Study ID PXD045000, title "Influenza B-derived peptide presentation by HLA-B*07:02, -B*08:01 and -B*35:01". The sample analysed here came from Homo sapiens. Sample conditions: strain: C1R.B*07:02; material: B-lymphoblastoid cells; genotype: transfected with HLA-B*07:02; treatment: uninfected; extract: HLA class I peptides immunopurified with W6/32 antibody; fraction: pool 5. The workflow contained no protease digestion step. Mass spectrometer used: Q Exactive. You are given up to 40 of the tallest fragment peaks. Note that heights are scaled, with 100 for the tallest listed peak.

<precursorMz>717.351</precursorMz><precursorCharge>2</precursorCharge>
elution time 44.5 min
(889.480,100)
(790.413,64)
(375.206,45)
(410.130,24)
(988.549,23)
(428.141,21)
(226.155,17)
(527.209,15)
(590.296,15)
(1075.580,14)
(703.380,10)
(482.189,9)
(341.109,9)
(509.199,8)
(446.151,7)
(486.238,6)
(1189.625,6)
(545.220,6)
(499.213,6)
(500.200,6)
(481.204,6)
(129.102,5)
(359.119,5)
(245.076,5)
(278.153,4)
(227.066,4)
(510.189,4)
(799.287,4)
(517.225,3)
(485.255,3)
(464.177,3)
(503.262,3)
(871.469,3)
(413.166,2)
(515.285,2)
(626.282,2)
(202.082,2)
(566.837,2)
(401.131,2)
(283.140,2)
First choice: EDNSVVSLSQPKM (confident, 99%)
Modifications: none; Share of listed intensity explained: 82%; Bonds covered: 10 of 12; Residues the ladder does not order: E1-D2, K12-M13
Ion assignments: 202.08 = int. NS, 226.16 = int. PK, 227.07 = b(2)-H2O, 245.08 = b(2), 278.15 = y(2), 341.11 = b(3)-H2O, 359.12 = b(3), 375.21 = y(3), 428.14 = b(4)-H2O, 446.15 = b(4), 485.26 = y(4)-H2O, 486.24 = y(4)-NH3, 503.26 = y(4), 517.23 = a(5), 527.21 = b(5)-H2O, 545.22 = b(5), 590.30 = y(5), 626.28 = b(6)-H2O, 703.38 = y(6), 790.41 = y(7), 871.47 = y(8)-H2O, 889.48 = y(8), 988.55 = y(9), 1075.58 = y(10), 1189.63 = y(11)